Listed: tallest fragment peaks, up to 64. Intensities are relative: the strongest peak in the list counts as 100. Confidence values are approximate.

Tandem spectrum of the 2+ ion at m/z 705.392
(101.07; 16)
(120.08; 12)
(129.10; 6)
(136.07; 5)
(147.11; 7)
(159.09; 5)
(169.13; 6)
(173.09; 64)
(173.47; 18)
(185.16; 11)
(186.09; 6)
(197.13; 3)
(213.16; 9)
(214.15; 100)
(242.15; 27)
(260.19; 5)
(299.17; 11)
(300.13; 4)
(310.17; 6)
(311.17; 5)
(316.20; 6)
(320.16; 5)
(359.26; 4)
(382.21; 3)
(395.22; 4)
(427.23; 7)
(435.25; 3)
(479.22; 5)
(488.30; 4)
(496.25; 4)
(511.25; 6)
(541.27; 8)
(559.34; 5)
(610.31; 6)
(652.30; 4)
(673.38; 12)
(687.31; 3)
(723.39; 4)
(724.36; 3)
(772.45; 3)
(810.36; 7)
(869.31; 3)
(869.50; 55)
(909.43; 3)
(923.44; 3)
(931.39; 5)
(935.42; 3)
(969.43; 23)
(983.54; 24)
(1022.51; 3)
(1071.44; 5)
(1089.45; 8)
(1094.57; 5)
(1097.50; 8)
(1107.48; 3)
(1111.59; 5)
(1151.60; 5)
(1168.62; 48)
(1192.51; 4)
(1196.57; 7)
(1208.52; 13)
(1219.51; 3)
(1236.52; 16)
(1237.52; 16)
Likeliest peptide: [Carbamidomethyl]-ALGQNPVNAEVLK
Estimated confidence: 65%
Annotation:
(101.07; 16) (a1)
(120.08; 12) (?)
(129.10; 6) (y1-H2O)
(136.07; 5) (?)
(147.11; 7) (y1)
(159.09; 5) (?)
(169.13; 6) (internal-PV-CO)
(173.09; 64) (?)
(173.47; 18) (?)
(185.16; 11) (internal-VL-CO)
(186.09; 6) (internal-GQ)
(197.13; 3) (internal-PV)
(213.16; 9) (internal-VL)
(214.15; 100) (a2)
(242.15; 27) (b2)
(260.19; 5) (y2)
(299.17; 11) (b3)
(300.13; 4) (internal-GQN)
(310.17; 6) (?)
(311.17; 5) (?)
(316.20; 6) (?)
(320.16; 5) (?)
(359.26; 4) (y3)
(382.21; 3) (internal-PVNA)
(395.22; 4) (?)
(427.23; 7) (b4)
(435.25; 3) (y8 2+)
(479.22; 5) (?)
(488.30; 4) (y4)
(496.25; 4) (?)
(511.25; 6) (internal-PVNAE)
(541.27; 8) (b5)
(559.34; 5) (y5)
(610.31; 6) (internal-PVNAEV)
(652.30; 4) (?)
(673.38; 12) (y6)
(687.31; 3) (?)
(723.39; 4) (?)
(724.36; 3) (?)
(772.45; 3) (y7)
(810.36; 7) (?)
(869.31; 3) (?)
(869.50; 55) (y8)
(909.43; 3) (?)
(923.44; 3) (?)
(931.39; 5) (?)
(935.42; 3) (?)
(969.43; 23) (?)
(983.54; 24) (y9)
(1022.51; 3) (?)
(1071.44; 5) (?)
(1089.45; 8) (?)
(1094.57; 5) (y10-NH3)
(1097.50; 8) (?)
(1107.48; 3) (?)
(1111.59; 5) (y10)
(1151.60; 5) (y11-NH3)
(1168.62; 48) (y11)
(1192.51; 4) (?)
(1196.57; 7) (?)
(1208.52; 13) (?)
(1219.51; 3) (?)
(1236.52; 16) (?)
(1237.52; 16) (?)

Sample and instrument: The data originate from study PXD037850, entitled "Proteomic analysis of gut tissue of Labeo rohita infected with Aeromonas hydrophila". The biological source of the sample is Labeo rohita. Recorded for this sample: material: intestine tissue; treatment: vehicle (PBS injection); time: 48 hours post infection. Proteolytic enzyme: trypsin. MS/MS on Orbitrap Fusion, fragmentation by HCD.